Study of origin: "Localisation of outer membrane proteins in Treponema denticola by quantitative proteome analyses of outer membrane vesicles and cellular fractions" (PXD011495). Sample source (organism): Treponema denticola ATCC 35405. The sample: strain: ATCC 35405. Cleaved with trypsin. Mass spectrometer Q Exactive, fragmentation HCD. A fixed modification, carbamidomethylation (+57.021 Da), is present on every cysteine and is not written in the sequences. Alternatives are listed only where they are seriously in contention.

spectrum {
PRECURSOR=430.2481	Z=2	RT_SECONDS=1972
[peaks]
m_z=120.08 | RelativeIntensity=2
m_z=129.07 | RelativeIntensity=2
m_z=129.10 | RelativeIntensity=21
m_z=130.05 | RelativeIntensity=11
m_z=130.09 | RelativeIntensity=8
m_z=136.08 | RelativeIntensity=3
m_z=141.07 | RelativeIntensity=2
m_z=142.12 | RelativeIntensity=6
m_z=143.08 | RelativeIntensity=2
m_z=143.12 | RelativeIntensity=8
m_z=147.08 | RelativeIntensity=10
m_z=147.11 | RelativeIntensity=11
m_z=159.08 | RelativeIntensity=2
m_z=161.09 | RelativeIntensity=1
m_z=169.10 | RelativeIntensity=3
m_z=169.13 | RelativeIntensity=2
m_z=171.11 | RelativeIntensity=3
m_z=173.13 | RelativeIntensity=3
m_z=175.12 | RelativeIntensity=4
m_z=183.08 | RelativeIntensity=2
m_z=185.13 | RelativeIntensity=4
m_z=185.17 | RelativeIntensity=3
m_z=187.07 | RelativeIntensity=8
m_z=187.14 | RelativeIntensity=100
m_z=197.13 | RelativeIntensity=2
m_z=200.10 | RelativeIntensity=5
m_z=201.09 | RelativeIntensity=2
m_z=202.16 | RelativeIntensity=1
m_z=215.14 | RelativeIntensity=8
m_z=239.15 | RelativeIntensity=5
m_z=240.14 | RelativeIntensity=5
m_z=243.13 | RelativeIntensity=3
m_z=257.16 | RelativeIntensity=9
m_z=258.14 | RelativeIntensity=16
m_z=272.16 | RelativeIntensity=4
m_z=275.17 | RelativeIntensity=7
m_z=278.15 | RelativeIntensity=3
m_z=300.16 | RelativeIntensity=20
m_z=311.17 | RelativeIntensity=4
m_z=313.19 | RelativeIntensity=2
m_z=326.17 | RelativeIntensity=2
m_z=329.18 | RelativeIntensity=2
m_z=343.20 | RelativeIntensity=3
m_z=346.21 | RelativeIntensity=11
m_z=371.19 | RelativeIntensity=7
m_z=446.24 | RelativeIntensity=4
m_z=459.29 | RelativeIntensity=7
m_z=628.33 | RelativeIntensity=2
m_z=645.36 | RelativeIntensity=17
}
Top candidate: TLGELAQK (99%)
Mods: none
Formula: C37H66N10O13
Theoretical neutral mass: 858.4811 Da
Error: +0.7 ppm
Intensity explained: 77%
Bond coverage: 6 of 7
Protein: DNA-directed RNA polymerase subunit alpha (rpoA, Q73PK8)
Protein's organism: Treponema denticola
Peaks accounted for:
147.11 y1
275.17 y2
346.21 y3
459.29 y4
645.36 y6
215.14 b2
272.16 b3
129.10 y1-H2O
130.09 y1-NH3
257.16 y2-H2O
258.14 y2-NH3
329.18 y3-NH3
628.33 y6-NH3
197.13 b2-H2O
187.14 a2
143.12 internal LG-CO
159.08 internal GE-CO
171.11 internal LG
185.13 internal LA
187.07 internal GE
200.10 internal AQ
243.13 internal EL
300.16 internal LGE
313.19 internal LAQ
371.19 internal GELA